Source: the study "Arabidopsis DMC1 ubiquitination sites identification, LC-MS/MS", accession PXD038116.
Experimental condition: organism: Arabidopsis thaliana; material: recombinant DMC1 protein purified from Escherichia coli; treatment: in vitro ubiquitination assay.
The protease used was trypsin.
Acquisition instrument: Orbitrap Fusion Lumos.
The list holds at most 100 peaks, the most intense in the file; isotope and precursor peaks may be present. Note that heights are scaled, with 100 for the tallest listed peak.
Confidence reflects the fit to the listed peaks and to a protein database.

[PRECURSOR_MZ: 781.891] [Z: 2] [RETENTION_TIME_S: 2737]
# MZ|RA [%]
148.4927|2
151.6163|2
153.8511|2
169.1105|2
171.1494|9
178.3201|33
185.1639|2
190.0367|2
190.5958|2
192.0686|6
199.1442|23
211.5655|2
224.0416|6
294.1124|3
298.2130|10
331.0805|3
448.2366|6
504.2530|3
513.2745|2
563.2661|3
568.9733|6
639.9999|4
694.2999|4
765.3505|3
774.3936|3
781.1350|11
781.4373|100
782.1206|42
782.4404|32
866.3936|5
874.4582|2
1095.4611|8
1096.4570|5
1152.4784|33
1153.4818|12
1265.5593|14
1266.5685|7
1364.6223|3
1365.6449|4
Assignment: VVVLGGGDTAMDC(pam)VR
Reliability: near certain, 99%
Alternative assignments: none close
Mods: propionamide on C13
Formula: C64H111N19O22S2
Theoretical neutral mass: 1561.7592 Da
Order not fixed by the main ion series: G6-D8, C13-R15
Marked peaks: 171.1494 (a2), 199.1442 (b2), 298.2130 (b3), 448.2366 (y3), 563.2661 (y4), 694.2999 (y5), 765.3505 (y6), 866.3936 (y7), 1095.4611 (y10), 1096.4570 (y10 13C), 1152.4784 (y11), 1153.4818 (y11 13C), 1265.5593 (y12), 1266.5685 (y12 13C), 1364.6223 (y13)